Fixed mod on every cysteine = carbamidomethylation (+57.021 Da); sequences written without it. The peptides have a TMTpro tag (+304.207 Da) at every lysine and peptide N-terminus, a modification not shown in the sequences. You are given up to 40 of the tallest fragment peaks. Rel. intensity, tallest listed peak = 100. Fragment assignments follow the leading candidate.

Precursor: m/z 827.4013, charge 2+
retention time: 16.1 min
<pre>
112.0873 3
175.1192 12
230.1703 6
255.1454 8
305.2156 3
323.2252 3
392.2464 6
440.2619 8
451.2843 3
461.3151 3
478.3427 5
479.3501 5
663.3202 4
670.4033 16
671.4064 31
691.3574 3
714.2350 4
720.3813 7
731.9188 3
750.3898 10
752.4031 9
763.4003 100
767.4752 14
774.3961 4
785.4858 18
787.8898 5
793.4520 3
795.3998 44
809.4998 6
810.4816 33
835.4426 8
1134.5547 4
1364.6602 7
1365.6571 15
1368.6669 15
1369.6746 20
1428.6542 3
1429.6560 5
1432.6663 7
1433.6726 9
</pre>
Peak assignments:
112.0873,imm(R-NH3)
175.1192,y1
255.1454,y2-NH3
305.2156,cleaved tag
392.2464,b1
440.2619,y4
451.2843,a2
691.3574,b4-CH4SO
752.4031,y7
795.3998,p-CH4SO++
835.4426,y8-CH4SO
Peptide candidates:
1. SSM[Oxidation]EM[Oxidation]PSQPAPR [90%]
Formula: C61[13C]7H113N17[15N]2O24S2 | Theoretical neutral mass: 1652.7823 Da | Mass error: +3.5 ppm | Bonds covered: 4 of 11 | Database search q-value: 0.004 | From protein: Ubiquitin carboxyl-terminal hydrolase 28 (USP28, Q96RU2) | Taxon: Homo sapiens | Observed mass: 1652.788 Da | Order not fixed by the main ion series: S2-M5, P6-Q8, P9-P11

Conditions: Sample details: organism: Homo sapiens; influenza A virus; strain: A549; material: cells; fraction: F14. The protein sample was treated with trypsin for digestion. Fragmentation | HCD.